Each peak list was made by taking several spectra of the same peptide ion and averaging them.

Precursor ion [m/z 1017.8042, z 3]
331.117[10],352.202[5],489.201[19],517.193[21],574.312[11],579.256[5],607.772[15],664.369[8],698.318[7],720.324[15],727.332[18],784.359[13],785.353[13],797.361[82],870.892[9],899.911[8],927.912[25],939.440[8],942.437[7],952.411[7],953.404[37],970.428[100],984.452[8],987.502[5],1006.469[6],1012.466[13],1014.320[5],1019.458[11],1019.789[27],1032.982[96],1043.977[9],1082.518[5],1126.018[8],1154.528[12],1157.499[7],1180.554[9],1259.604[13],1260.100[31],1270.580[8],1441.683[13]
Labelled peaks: 574.312 y6 | 579.256 y10^2 | 607.772 y11^2 | 720.324 y13^2 | 797.361 y15^2 | 870.892 y16^2 | 927.912 y18^2 | 984.452 y19^2 | 1032.982 y20^2 | 1157.499 y10
Match: DTN(deam)WPLGW(ox)PIGGFPGPQGPYYC(cam)GIGAEK
Estimated confidence: likely

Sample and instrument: Sample species: Zea mays. The technique used to fragment the peptides was CID.